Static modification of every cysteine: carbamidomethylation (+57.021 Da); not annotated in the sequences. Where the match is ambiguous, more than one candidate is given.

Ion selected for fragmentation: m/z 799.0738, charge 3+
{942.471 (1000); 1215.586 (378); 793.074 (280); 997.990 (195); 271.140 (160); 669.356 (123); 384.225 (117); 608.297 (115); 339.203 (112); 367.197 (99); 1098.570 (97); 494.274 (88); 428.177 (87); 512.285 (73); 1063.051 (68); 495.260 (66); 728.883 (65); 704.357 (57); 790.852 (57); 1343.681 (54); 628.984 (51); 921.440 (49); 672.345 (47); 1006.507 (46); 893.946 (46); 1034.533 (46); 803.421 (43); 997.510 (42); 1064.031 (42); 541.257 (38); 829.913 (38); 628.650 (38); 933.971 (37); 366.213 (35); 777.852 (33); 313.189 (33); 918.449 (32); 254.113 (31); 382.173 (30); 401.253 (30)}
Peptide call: QAALQPGASDIKPAEDVSEVVDR (prob. 99%)
Error: -1.3 ppm
Explained intensity: 87%
Bond coverage: 12 of 22
Protein match: Tetratricopeptide repeat protein (MXAN_1423, Q1DCE3)
Measured neutral mass: 2394.200 Da
What each peak is:
254.113  b3-NH3
271.140  b3
313.189  internal ALQ
339.203  internal LQP
366.213  b4-H2O
367.197  b4-NH3
384.225  b4
428.177  internal PGASD
494.274  b5-H2O
495.260  b5-NH3
512.285  b5
608.297  y11++
672.345  y12++
704.357  y6
728.883  y13++
793.074  parent-H2O+++
803.421  y7
829.913  y15++
893.946  y17++
918.449  y8
921.440  b10-H2O
942.471  y18++
997.990  y19-NH3++
1006.507  y19++
1034.533  b11-H2O
1063.051  y20++
1098.570  y21++
1215.586  y11
1343.681  y12

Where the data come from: The analysed material came from Myxococcus xanthus DK 1622. Recorded for this sample: strain: DK1622 background; material: cells. Digestion of the proteins employed trypsin. These are HCD spectra acquired on Orbitrap Exploris 480.